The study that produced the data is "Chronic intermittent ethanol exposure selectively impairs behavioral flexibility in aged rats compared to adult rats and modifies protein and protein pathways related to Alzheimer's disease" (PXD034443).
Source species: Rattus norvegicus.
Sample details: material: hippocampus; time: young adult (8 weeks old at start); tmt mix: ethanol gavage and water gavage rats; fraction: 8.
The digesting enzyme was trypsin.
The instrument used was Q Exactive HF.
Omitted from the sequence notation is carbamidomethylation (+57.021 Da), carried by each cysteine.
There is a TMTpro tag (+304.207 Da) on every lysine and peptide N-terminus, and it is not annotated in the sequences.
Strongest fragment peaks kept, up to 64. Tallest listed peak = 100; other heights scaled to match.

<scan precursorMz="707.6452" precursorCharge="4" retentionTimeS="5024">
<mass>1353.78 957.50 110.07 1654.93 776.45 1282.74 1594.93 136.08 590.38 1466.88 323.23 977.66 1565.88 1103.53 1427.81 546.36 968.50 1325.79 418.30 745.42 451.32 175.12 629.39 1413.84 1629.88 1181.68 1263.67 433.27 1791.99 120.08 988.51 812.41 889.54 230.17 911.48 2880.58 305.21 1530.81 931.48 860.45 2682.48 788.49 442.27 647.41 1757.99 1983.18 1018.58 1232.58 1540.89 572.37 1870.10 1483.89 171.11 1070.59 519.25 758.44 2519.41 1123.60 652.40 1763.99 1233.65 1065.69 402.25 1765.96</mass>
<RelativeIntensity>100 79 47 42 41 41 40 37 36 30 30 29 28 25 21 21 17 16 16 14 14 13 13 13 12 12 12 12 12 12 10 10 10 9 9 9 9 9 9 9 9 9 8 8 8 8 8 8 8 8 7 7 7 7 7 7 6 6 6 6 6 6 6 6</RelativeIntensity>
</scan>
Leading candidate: KVAASCGAIQYIPTELDQVR
P(correct): 99%
Also possible: n/a
Formula: C112[13C]14H209N29[15N]4O37S; Monoisotopic mass: 2826.5559 Da; Precursor mass error: -1.5 ppm; Backbone bonds with an ion: 10 of 19; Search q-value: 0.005; Protein: Eukaryotic translation initiation factor 3 subunit M (Eif3m, A6HNV6); Location: 129-148; Neutral mass: 2826.552 Da; Termini: one end was not made by the enzyme; Order taken from the database: K1-S5, C6-G7, T14-D17, Q18-V19
Ion assignments: [(136.08, "immonium Y"), (175.12, "y1"), (305.21, "cleaved tag"), (402.25, "y3"), (860.45, "y7"), (957.50, "y8"), (1065.69, "b5"), (1070.59, "y9"), (1233.65, "y10"), (1282.74, "b7"), (1325.79, "a8"), (1353.78, "b8"), (1466.88, "b9"), (1594.93, "b10"), (1757.99, "b11")]